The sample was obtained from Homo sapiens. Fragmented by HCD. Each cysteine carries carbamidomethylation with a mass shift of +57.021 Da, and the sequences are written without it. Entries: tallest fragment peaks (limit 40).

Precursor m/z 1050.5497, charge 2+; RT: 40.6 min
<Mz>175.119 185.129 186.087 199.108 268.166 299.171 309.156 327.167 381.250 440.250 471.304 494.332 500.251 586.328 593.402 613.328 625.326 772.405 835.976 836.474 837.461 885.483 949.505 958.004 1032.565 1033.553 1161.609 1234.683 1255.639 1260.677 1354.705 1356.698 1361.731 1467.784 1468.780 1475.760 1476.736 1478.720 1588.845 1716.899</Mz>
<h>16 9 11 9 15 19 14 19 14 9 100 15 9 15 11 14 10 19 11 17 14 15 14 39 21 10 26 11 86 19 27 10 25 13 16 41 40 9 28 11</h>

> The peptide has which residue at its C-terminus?
Arginine [R].

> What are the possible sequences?
1. ANPTQLNTVEFLWDPAKR | 0.99

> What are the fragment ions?
175.119: y1, 186.087: b2, 199.108: int PT, 309.156: int PTQ-H2O, 327.167: int PTQ, 440.250: int PTQL, 471.304: y4, 586.328: y5, 625.326: b6, 772.405: y6, 885.483: y7, 949.505: y16-NH3(2+), 958.004: y16(2+), 1032.565: y8, 1161.609: y9, 1260.677: y10, 1361.731: y11, 1475.760: y12, 1588.845: y13, 1716.899: y14

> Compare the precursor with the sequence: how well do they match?
Compared with the calculated m/z (1050.5473), the error amounts to +2.3 ppm.

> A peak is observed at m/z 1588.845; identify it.
The ion at m/z 1588.845 is y13, corresponding to the last 13 residues (LNTVEFLWDPAKR), charge 1+.